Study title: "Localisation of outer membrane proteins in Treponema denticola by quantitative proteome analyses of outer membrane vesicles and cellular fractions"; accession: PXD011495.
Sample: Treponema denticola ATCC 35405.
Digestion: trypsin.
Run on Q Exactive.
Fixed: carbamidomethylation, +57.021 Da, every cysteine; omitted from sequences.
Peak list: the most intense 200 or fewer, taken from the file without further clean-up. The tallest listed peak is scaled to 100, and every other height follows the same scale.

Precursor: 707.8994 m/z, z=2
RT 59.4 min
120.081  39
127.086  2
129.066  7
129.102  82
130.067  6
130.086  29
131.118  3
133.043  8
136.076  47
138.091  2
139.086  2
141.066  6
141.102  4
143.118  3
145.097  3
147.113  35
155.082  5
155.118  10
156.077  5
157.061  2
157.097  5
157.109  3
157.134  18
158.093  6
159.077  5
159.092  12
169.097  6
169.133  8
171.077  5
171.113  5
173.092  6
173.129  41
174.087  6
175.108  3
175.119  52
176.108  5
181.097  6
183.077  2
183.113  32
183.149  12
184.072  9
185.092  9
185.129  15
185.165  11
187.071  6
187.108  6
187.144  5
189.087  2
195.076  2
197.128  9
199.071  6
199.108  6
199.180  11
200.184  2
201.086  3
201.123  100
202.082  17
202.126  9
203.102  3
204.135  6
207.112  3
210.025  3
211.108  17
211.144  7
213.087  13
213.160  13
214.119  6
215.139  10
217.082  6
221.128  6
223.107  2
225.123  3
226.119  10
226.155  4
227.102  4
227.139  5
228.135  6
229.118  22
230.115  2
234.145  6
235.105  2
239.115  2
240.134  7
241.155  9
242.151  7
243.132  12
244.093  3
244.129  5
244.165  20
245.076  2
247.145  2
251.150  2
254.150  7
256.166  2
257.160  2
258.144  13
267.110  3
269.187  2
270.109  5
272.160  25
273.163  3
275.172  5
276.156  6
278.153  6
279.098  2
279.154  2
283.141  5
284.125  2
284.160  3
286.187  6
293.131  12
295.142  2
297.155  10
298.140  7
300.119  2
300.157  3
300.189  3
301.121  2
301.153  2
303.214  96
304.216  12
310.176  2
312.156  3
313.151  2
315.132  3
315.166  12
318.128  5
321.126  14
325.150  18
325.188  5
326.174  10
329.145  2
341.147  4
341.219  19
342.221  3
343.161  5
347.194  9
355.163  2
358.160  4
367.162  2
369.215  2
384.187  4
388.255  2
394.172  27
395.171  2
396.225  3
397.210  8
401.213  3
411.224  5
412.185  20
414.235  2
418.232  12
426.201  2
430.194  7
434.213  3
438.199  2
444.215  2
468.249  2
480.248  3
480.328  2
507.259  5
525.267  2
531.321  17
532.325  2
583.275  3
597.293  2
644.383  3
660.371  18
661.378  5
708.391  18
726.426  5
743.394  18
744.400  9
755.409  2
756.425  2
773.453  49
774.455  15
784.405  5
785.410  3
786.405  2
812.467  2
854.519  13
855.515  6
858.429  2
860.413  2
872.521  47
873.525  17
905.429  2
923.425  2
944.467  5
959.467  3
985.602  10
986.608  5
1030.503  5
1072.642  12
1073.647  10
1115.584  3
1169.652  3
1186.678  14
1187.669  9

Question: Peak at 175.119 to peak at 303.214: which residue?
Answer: The match is lysine (K): gap 128.095, residue mass 128.095.

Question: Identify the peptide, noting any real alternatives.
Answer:
1. EVNSLVLELDKR (99%)

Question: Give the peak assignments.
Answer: 201.123: a2, 303.214: y2, 175.119: y1, 773.453: y6, 872.521: y7, 229.118: b2, 412.185: b4-H2O, 660.371: y5, 325.150: b3-H2O, 531.321: y4, 873.525: y7 iso1, 211.108: b2-H2O, 774.455: y6 iso1, 1186.678: y10, 854.519: y7-H2O, 1072.642: y9, 304.216: y2 iso1, 315.166: a3, 985.602: y8, 1073.647: y9 iso1, 202.126: a2 iso1, 430.194: b4, 158.093: y1-NH3, 286.187: y2-NH3, 855.515: y7-H2O iso1, 343.161: b3, 986.608: y8 iso1, 283.141: internal VNS-H2O, 661.378: y5 iso1, 358.160: internal ELD, 1169.652: y10-NH3, 401.213: y3-NH3, 157.109: y1-H2O, 414.235: internal VNSL, 756.425: y6-NH3, 525.267: b5-H2O, 301.153: internal VNS, 532.325: y4 iso1

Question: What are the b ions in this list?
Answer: b2, b3 and b4.

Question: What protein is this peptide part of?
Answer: Uncharacterized protein (TDE_2680, Q73J95), residues 65 to 76.

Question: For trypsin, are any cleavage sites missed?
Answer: missed=1; after K11.